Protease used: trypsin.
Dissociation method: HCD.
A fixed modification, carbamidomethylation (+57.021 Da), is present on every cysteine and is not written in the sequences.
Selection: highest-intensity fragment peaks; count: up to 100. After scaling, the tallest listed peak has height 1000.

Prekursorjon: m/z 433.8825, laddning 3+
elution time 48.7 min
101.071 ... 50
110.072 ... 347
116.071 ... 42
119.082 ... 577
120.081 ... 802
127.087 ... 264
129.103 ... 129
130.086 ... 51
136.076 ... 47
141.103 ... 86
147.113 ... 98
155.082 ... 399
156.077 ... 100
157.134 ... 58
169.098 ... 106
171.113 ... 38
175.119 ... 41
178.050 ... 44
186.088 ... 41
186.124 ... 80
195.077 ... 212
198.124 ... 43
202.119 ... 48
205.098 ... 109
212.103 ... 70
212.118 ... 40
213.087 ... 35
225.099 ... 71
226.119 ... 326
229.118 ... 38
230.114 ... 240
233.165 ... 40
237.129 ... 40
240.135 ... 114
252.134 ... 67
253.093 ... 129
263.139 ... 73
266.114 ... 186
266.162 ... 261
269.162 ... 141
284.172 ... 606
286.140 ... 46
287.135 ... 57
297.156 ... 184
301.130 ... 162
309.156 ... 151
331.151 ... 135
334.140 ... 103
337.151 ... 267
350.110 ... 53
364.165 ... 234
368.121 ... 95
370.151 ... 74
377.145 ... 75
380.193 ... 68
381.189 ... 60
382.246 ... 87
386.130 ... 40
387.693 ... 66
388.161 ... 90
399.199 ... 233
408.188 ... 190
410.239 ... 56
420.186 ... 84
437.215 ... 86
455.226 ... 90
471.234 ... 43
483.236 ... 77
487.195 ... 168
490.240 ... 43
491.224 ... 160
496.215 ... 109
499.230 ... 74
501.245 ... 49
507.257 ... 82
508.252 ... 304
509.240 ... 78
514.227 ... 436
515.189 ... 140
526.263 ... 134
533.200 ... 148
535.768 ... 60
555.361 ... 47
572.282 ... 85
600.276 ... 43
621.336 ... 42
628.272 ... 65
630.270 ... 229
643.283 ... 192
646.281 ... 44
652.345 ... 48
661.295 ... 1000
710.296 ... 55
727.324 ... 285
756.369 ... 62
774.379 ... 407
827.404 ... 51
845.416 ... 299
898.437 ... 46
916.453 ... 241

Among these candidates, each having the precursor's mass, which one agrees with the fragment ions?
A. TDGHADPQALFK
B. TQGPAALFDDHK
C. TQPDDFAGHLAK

B = TQGPAALFDDHK.

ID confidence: confident
Annotation:
147.113,y1
284.172,y2
399.199,y3
514.227,y4
661.295,y5
331.151,y5²⁺
774.379,y6
387.693,y6²⁺
845.416,y7
916.453,y8
507.257,y9²⁺
535.768,y10²⁺
230.114,b2
287.135,b3
455.226,b5
526.263,b6
129.103,y1-H2O
130.086,y1-NH3
266.162,y2-H2O
381.189,y3-H2O
496.215,y4-H2O
643.283,y5-H2O
756.369,y6-H2O
827.404,y7-H2O
898.437,y8-H2O
212.103,b2-H2O
213.087,b2-NH3
437.215,b5-H2O
508.252,b6-H2O
509.240,b6-NH3
621.336,b7-H2O
202.119,a2
127.087,internal GP-CO
141.103,internal PA-CO
155.082,internal GP
169.098,internal PA
186.088,internal QG
225.099,internal DH-CO
226.119,internal GPA
240.135,internal PAA
253.093,internal DH
297.156,internal GPAA
368.121,internal DDH
515.189,internal FDDH
101.071,imm Q
110.072,imm H
120.081,imm F